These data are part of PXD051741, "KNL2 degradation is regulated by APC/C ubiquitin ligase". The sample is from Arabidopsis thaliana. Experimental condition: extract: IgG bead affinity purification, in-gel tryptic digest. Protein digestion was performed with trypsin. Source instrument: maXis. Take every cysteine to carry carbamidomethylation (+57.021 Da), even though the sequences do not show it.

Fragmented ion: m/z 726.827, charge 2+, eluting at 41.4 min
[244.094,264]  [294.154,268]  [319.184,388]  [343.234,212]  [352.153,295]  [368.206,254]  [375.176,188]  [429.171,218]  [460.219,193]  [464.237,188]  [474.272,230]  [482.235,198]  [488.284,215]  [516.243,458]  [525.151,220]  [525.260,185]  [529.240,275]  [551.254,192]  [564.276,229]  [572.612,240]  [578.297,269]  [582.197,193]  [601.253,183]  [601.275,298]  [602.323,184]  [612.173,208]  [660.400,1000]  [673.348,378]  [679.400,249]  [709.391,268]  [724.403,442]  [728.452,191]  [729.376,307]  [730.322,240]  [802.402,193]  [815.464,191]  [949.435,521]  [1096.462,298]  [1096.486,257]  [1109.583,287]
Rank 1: GDAIM(+15.99)M(+15.99)EAENLAR (fairly high)
Chemical formula: C57H97N17O23S2
Calculated monoisotopic mass: 1451.6385 Da
Share of listed intensity explained: 11%
Bond coverage: 4 of 12
Measured neutral mass: 1451.639 Da
Peaks accounted for: b3 (244.094); y5 (602.323); y7 (802.402); y8 (949.435)